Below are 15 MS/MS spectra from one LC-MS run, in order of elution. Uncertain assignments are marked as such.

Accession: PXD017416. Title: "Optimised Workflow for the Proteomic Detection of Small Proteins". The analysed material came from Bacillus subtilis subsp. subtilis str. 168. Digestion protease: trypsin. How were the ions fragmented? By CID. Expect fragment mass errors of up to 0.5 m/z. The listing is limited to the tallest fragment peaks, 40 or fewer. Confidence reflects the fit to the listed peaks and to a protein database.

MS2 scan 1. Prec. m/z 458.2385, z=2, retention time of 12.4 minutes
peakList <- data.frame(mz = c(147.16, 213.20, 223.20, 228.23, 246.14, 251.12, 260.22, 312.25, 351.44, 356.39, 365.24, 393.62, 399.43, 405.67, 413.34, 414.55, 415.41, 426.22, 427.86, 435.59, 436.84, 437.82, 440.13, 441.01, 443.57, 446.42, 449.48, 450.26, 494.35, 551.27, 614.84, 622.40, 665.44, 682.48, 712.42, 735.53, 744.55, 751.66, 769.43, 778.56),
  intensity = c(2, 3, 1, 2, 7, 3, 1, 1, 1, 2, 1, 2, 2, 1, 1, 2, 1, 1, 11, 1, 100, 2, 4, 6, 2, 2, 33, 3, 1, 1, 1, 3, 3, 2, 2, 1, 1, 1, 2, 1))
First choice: (carb)-HLKEMSK (uncertain, 50%); else HLK(carb)EMSK (outside chance, 25%)
The site of the modification is ambiguous.
Annotation (top candidate): prec-H2O++ 449.48, y5 622.40, b5-NH3 665.44, b6 769.43

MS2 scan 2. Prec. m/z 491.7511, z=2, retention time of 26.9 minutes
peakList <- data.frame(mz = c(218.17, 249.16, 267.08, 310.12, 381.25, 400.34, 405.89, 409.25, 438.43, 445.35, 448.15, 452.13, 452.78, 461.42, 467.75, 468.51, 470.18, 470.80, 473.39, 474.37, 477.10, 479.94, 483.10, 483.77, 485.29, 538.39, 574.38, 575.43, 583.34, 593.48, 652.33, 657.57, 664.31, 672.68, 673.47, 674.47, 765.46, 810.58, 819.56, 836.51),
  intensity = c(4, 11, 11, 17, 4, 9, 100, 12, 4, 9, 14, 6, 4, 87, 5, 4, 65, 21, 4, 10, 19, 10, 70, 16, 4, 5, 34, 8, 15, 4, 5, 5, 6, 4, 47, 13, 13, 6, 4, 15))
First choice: (carb)-EHVENLAK (probable, 85%)
PTMs: carbamylation on the N-terminus
Chemical formula: C41H67N13O15
Order taken from the database: none
Annotation: y2 218.17, b2 310.12, a3 381.25, y7++ 405.89, b3 409.25, y4 445.35, prec-H2O++ 483.10, b4 538.39, y5 574.38, y5 M+1 575.43, b5 652.33, y6 673.47, y6 M+1 674.47, b6 765.46, y7 810.58, b7-NH3 819.56, b7 836.51

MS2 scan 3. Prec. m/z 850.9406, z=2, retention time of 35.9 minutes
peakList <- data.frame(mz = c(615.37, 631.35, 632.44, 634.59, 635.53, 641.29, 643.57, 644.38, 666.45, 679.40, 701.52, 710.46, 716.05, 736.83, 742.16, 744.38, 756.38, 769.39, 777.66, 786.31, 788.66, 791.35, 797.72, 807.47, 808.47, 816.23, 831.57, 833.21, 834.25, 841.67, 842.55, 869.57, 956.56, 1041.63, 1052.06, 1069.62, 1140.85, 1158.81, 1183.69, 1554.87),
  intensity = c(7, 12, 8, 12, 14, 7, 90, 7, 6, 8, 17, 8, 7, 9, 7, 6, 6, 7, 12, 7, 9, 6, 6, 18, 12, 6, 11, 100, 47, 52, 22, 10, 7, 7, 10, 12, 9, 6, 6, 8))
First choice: EVADQGRISINGNQAK selected as M+1 (probable, 95%)
PTMs: none
Chemical formula: C69H118N24O26
Order taken from the database: A3-D4, Q5-R7, G12-Q14, A15-K16
Annotation: y6 631.35, y12-H2O++ 634.59, y12++ 643.57, y14++ 736.83, b14++ 742.16, y7 744.38, b7 756.38, y15++ 786.31, y8 831.57, prec-H2O++ 841.67, b8 869.57, b9 956.56, a10 1041.63, b10 1069.62, b11 1183.69

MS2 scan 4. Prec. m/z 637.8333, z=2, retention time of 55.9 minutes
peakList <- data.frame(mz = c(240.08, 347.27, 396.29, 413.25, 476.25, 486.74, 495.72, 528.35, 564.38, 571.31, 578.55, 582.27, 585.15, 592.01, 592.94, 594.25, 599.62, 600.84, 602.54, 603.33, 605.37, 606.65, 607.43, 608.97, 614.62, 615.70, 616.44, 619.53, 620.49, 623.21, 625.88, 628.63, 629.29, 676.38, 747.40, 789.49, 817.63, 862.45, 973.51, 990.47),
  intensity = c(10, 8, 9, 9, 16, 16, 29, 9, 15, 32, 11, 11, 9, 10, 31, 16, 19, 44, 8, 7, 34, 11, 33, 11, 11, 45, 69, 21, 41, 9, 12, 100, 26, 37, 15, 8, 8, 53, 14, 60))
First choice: (carb)-KLQDAAEELSK (uncertain, 60%); else K(carb)LQDAAEELSK (outside chance, 30%)
The site of the modification is ambiguous.
Annotation (top candidate): y3 347.27, b3-NH3 396.29, b3 413.25, y4 476.25, y9++ 495.72, b4 528.35, b5-NH3 582.27, y5 605.37, prec-H2O++ 628.63, y6 676.38, y7 747.40, y8 862.45, y9-NH3 973.51, y9 990.47

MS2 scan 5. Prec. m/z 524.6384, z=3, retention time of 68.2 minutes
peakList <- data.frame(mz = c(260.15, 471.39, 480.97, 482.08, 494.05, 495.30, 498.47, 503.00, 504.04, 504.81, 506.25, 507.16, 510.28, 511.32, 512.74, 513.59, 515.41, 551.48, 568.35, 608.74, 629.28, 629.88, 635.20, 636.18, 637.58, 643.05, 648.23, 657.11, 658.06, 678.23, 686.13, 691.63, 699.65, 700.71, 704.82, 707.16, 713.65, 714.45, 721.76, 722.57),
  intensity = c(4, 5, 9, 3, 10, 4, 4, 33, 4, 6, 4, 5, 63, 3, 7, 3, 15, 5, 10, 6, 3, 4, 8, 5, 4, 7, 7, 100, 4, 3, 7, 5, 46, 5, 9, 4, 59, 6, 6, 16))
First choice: (carb)-VRLRSFTTPPNLK (outside chance, 35%)
Annotation: y2 260.15, b8-H2O++ or y9-H2O++ 494.05, y9++ or b8++ 503.00, y5 or b4 568.35, b11++ 657.11, b12-H2O++ or b12-NH3++ 704.82, b12++ 713.65

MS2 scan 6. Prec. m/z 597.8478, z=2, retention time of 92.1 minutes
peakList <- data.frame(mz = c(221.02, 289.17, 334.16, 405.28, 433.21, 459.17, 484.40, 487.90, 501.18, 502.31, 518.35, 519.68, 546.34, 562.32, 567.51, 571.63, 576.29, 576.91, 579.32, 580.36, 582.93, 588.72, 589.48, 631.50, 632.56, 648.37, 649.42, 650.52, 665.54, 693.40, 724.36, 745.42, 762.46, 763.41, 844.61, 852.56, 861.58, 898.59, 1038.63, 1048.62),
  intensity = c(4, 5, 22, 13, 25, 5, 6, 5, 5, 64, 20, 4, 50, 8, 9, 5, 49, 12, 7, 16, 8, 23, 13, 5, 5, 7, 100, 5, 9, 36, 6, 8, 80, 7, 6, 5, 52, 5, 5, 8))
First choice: YGIVLFPSK(carb)K (probable, 90%)
PTMs: carbamylation on K9
Chemical formula: C58H91N13O14
Order taken from the database: Y1-G2, S8-K9
Annotation: b2 221.02, b3 334.16, y3 405.28, b4 433.21, y4-H2O 484.40, y8++ 487.90, y4 502.31, a5 518.35, b5 546.34, prec-H2O++ 588.72, y5-H2O 631.50, y5 649.42, y5 M+1 650.52, b6 693.40, y6-NH3 745.42, y6 762.46, y6 M+1 763.41, y7-NH3 844.61, y7 861.58, b9 1048.62

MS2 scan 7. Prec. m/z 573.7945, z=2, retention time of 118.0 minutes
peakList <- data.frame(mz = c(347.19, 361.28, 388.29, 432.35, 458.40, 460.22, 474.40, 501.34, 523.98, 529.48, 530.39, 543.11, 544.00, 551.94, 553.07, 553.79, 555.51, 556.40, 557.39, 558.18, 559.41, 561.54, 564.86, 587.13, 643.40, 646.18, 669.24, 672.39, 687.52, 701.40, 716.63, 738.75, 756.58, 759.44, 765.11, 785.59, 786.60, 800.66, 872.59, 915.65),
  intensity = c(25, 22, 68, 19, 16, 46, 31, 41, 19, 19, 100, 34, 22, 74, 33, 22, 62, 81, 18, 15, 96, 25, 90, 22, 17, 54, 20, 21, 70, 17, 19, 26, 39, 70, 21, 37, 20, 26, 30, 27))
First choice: (carb)-GMDLDAIIQK (probable, 85%)
PTMs: carbamylation on the N-terminus
Chemical formula: C48H83N13O17S
Order taken from the database: D5-A6, Q9-K10
Annotation: b3 347.19, y3 388.29, a4 432.35, y8++ 458.40, b4 460.22, y4 501.34, y9++ 523.98, prec-H2O++ 564.86, b6 646.18, y6 687.52, b7 759.44, y7 800.66, b8 872.59, y8 915.65

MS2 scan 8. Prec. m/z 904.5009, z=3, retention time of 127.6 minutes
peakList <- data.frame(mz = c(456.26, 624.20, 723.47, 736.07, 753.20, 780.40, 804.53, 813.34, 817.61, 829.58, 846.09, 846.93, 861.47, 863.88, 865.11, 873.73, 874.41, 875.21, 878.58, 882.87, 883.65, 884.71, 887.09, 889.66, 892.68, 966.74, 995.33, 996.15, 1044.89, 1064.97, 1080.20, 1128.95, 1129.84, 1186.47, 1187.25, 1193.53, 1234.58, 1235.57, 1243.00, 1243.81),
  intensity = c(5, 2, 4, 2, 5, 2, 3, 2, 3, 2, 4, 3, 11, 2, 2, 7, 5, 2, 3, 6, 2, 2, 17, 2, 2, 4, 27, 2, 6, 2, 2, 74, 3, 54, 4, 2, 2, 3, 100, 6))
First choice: (cam)-AVIDPAVGLQGYQAREIAFAINIPK (favoured, 70%)
Annotation: b4 456.26, b7 723.47, y13++ 736.07, b8 780.40, y14++ 817.61, y15++ 846.09, y8 873.73, y17++ 966.74, y18++ 995.33, y19++ 1044.89, y20++ 1080.20, y21++ 1128.95, y22++ 1186.47, y23++ 1243.00

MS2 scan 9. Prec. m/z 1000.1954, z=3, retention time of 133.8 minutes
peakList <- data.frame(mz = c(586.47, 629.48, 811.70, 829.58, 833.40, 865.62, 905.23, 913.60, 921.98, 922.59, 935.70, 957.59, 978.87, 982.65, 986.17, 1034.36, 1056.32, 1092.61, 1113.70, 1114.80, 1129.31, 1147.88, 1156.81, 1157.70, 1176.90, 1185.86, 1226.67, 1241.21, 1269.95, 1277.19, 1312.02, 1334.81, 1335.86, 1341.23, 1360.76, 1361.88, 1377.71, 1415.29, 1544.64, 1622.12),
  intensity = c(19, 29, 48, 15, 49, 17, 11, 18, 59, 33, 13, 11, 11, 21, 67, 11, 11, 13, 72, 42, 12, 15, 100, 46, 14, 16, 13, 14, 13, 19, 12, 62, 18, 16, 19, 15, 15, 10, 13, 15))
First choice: KFQAGELDWAGMPLGQLPTESLPTLK(carb)K (outside chance, 15%); else (carb)-KFQAGELDWAGMPLGQLPTESLPTLKK (outside chance, 15%)
The site of the modification is ambiguous.
Annotation (top candidate): y5 629.48, y7 829.58, y15++ 833.40, b16++ 865.62, b17++ 921.98, b21++ 1129.31, y10 1156.81, y10 M+1 1157.70, b22-H2O++ 1176.90, b22++ 1185.86, y11 1269.95, b12 1334.81, b12 M+1 1335.86, b25++ 1341.23

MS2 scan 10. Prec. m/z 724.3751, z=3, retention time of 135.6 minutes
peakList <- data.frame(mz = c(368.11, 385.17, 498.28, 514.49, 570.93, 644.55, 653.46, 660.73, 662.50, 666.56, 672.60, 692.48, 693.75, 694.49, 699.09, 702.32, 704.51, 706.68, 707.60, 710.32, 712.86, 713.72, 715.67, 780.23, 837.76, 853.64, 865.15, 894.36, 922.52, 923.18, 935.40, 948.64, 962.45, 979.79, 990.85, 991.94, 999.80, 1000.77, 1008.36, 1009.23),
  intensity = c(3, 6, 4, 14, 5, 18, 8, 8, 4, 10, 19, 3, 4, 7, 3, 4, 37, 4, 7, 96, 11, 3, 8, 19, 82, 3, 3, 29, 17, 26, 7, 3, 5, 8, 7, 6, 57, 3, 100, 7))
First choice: (carb)-IGNGLDDGVFLGPVIREDNK (favoured, 80%)
Annotation: b4-NH3 368.11, b4 385.17, b5 498.28, y9++ or y14-H2O+++ 514.49, y10++ 570.93, y11++ 644.55, y18+++ 653.46, y19-H2O+++ 666.56, y19+++ 672.60, b7-H2O 710.32, y14++ 780.23, y15++ 837.76, y16++ 894.36, y17++ 922.52, y18++ 979.79, y19++ 1008.36

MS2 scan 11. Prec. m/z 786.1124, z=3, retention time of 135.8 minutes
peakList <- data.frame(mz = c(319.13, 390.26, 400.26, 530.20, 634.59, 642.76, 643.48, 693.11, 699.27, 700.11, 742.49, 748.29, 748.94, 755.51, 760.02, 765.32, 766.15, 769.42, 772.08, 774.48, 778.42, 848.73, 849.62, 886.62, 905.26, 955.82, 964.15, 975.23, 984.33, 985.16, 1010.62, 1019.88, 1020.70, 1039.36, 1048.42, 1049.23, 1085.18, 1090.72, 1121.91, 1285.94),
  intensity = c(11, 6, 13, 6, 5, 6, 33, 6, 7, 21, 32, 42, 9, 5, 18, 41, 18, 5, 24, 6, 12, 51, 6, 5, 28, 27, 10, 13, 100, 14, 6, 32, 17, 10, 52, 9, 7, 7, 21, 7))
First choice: (carb)-AFGAGTIIVTDLEPLRLEAAKK (favoured, 80%)
Annotation: b3 319.13, b4 390.26, y4-NH3 400.26, b6-H2O 530.20, y11++ 634.59, y20+++ 699.27, y13++ 742.49, y21+++ 748.29, b8 774.48, y15++ 848.73, y16++ 905.26, y17++ 955.82, y18-H2O++ 975.23, y18++ 984.33, y19-H2O++ 1010.62, y19++ 1019.88, y20-H2O++ 1039.36, y20++ 1048.42, y21++ 1121.91

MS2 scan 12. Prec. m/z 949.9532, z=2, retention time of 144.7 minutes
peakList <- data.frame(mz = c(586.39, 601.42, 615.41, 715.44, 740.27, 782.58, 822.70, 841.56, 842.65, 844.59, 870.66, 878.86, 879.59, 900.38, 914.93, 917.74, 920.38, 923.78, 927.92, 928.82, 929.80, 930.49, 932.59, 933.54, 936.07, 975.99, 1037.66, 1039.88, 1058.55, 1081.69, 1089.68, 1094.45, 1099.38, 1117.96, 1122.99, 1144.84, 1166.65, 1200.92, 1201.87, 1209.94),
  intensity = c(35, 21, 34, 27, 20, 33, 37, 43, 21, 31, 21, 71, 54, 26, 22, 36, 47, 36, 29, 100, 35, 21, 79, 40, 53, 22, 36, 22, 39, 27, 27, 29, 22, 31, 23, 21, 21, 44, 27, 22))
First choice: (carb)-VIQDNDLTLEEYFEK (outside chance, 35%)
Annotation: y4 586.39, y5 715.44, y13++ 822.70, b7 841.56, b7 M+1 842.65, y6 844.59, b9-H2O 1037.66, y8 1058.55, b10-H2O 1166.65

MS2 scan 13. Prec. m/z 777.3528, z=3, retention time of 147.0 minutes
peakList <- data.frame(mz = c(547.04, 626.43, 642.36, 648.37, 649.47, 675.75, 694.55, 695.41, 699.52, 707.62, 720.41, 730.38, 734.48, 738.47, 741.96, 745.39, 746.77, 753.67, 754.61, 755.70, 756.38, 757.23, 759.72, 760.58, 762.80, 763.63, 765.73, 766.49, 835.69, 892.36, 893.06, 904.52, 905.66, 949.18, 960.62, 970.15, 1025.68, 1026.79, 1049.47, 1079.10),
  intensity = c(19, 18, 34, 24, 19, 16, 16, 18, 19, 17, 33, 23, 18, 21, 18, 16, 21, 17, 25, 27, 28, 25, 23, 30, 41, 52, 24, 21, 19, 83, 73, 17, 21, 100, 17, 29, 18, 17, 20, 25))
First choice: (carb)-HSSSEAMPTAEEIEQLIEAQS (outside chance, 30%)
Annotation: b6 642.36, b13++ 707.62, b14-H2O++ 762.80, b16++ 892.36, b17++ 949.18

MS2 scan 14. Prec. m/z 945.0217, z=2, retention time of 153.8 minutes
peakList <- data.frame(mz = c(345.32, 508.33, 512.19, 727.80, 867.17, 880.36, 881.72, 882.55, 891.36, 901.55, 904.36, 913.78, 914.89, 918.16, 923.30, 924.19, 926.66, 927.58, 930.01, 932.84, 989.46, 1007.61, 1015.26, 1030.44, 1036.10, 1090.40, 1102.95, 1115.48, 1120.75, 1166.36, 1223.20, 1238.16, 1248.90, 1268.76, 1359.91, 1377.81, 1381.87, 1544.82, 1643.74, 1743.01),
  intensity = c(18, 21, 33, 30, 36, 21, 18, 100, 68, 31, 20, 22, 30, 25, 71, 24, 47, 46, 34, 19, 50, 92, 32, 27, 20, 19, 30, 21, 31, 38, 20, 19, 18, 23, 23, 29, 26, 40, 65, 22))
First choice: (carb)-INQIEQLGTEVLYVVK (probable, 90%)
PTMs: carbamylation on the N-terminus
Chemical formula: C85H141N21O27
Order taken from the database: N2-I4, G8-V11
Annotation: y3 345.32, y4 508.33, b4 512.19, y15++ 867.17, b7 882.55, y9 1007.61, y10 1120.75, y11 1248.90, b11 1268.76, y12 1377.81, b12 1381.87, b13 1544.82, b15 1743.01

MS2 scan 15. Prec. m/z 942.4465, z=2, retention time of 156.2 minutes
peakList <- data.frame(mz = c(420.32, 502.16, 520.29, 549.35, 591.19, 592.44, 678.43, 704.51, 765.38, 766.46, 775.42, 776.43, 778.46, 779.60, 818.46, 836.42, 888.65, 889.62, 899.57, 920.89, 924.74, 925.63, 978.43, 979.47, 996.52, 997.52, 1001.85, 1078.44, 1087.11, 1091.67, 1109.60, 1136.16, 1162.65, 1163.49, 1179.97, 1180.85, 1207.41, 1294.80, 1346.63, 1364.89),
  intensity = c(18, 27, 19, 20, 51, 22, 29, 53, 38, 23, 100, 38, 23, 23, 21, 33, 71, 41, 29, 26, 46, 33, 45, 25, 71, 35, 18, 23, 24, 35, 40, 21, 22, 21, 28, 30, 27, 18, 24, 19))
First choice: (carb)-LYSIALAIC(cam)ASEEYTH (probable, 90%)
PTMs: carbamylation on the N-terminus and carbamidomethylation on C9
Chemical formula: C83H126N20O28S
Order taken from the database: L1-I4, A5-L6, Y14-H16
Annotation: y3 420.32, b4 520.29, y4 549.35, y10++ 591.19, y5 678.43, b6 704.51, y6 765.38, y6 M+1 766.46, b7 775.42, b7 M+1 776.43, y7-H2O 818.46, y7 836.42, b8 888.65, b8 M+1 889.62, y8 996.52, y8 M+1 997.52, y9 1109.60, y10-H2O 1162.65, y12-H2O 1346.63, y12 1364.89